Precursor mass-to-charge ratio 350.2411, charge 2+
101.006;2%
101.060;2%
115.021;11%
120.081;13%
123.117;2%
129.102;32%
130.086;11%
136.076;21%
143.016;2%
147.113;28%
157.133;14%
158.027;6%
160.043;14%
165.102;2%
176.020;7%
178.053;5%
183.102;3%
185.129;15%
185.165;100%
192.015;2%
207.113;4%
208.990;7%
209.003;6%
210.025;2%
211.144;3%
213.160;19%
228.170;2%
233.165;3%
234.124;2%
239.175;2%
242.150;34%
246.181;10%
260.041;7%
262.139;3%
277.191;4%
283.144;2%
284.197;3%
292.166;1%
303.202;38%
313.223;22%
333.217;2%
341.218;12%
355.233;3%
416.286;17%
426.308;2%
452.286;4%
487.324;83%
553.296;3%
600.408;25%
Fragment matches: 147.11 [y1 +K], 246.18 [y2 +V], 303.20 [y3 +G], 416.29 [y4 +I], 487.32 [y5 +A], 600.41 [y6 +I], 213.16 [b2 +VI], 284.20 [b3 +A], 129.10 [y1-H2O], 130.09 [y1-NH3], 228.17 [y2-H2O], 185.17 [a2], 157.13 [int IA-CO], 185.13 [int IA], 242.15 [int AIG], 341.22 [int AIGV], 355.23 [int IAIG]
Assignment: VIAIGVK
How sure: 99%
Alternatives: none found
Modifications: none | Elemental formula: C33H62N8O8 | Theoretical neutral mass: 698.4691 Da | Error: -2.0 ppm | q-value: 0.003 | Order taken from the database: none

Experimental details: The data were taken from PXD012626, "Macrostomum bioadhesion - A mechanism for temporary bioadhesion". This one is from Macrostomum lignano. The proteins underwent trypsin digestion. Fragmentation by HCD; spectra measured on Q Exactive.